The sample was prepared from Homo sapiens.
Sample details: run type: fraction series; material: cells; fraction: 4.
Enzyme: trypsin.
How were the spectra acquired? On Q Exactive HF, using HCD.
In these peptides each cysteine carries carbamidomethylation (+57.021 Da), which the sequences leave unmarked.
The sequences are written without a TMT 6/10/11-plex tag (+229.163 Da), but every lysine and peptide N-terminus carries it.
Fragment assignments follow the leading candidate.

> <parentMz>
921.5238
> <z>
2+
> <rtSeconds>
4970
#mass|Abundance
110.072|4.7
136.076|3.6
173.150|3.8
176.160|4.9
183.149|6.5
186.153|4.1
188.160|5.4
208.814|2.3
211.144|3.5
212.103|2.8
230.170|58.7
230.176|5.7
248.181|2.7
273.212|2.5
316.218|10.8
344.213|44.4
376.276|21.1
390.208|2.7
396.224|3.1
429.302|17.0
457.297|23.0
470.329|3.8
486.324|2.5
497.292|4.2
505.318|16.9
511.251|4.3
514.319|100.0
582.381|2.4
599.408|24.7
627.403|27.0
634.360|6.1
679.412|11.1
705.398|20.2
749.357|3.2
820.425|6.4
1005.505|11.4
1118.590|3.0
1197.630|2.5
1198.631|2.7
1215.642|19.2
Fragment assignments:
183.149 → internal-IP-CO
211.144 → internal-IP
230.170 → intact tag
316.218 → a1
344.213 → b1
376.276 → y1
396.224 → internal-PLGQ
429.302 → a2
457.297 → b2
486.324 → a3
497.292 → b3-NH3
505.318 → y2
511.251 → internal-PLGQD
514.319 → b3
599.408 → a4
627.403 → b4
634.360 → y3
705.398 → y4
820.425 → y5
1005.505 → y7
1118.590 → y8
1197.630 → y9-H2O
1198.631 → y9-H2O 13C
1215.642 → y9
Sequence: NLGIPLGQDAEEK
Certainty: 0.99
Chemical formula: C75[13C]8H138N18[15N]2O26 | Mass error: +1.6 ppm | Bond coverage: 11 of 12 | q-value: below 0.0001 | Source protein: Mitochondrial adenyl nucleotide antiporter SLC25A24 (SLC25A24, Q6NUK1) | Location: 50-62 | Species: Homo sapiens | Order taken from the database: G7-Q8